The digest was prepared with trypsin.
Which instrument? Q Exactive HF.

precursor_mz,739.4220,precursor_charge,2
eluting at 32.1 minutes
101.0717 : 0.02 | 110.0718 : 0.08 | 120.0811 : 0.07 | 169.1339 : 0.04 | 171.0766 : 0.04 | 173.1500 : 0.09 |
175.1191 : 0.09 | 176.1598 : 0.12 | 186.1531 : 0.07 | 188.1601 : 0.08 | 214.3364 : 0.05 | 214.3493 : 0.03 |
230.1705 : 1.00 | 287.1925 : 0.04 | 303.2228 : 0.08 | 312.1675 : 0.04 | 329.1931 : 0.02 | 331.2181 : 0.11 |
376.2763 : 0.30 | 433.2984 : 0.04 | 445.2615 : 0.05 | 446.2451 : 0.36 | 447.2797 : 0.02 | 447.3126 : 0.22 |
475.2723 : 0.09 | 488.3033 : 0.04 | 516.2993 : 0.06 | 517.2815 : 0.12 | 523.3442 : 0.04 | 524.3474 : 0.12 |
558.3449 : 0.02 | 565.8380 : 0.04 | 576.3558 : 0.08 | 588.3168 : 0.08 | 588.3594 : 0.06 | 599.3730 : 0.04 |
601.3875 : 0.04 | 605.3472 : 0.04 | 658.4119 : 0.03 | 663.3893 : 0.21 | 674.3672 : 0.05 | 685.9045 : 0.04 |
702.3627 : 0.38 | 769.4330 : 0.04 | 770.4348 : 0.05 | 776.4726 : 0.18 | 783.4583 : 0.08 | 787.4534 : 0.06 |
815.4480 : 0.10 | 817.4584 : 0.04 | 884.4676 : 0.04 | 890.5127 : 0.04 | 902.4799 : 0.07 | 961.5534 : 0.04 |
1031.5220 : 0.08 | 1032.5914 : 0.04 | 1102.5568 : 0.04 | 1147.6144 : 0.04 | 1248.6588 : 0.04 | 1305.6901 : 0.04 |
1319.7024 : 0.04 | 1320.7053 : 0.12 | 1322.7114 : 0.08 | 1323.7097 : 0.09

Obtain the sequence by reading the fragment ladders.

For precursor m/z 739.4220 and charge 2+: neutral mass 1476.829 Da.

The y-ion series, read from the C-terminus, with a start of 19.018 (water plus a proton):
y1 376.2763: +357.2585 = K(+229.16)
y2 447.3126: +71.0363 = A
y3 576.3558: +129.0432 = E
y4 663.3893: +87.0335 = S
y5 776.4726: +113.0833 = L/I
y6 890.5127: +114.0401 = N
y7 961.5534: +71.0407 = A
y8 1032.5914: +71.0380 = A
y9 1147.6144: +115.0230 = a gap consistent with D
Mass difference, last y ion to MH+: 330.22 = T with the terminal +229.16

We read the b series from the N-terminus, starting from a proton (1.007):
b1 331.2181: +330.2108 = T with the terminal +229.16
b2 446.2451: +115.0270 = a gap consistent with D
b3 517.2815: +71.0364 = A
b4 588.3168: +71.0353 = A
b5 702.3627: +114.0459 = N
b6 815.4480: +113.0853 = L/I
b7 902.4799: +87.0319 = S
b8 1031.5220: +129.0421 = E
b9 1102.5568: +71.0348 = A
From the end of the b ladder to the whole peptide (MH+, less water): 357.27 = K(+229.16)

From these steps alone: (+229.16)-T[gap 115.0270]AANLSEAK(+229.16). L is written for L/I.

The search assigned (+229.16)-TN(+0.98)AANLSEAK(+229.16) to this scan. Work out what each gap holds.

115.0270: N(+0.98), 115.027 by calculation
Peptide mass: 1476.819 Da (calculated).

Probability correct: 99%
Ions assigned: {"tag ion": 230.1705, "a1+": 303.2228, "b1+": 331.2181, "y1+": 376.2763, "b2+": 446.2451, "y2+": 447.3126, "b3+": 517.2815, "y3-H2O+": 558.3449, "y3+": 576.3558, "b4+": 588.3168, "y4+": 663.3893, "a5+": 674.3672, "b5+": 702.3627, "y5+": 776.4726, "a6+": 787.4534, "b6+": 815.4480, "b7-H2O+": 884.4676, "y6+": 890.5127, "b7+": 902.4799, "y7+": 961.5534, "b8+": 1031.5220, "y8+": 1032.5914, "b9+": 1102.5568, "y9+": 1147.6144}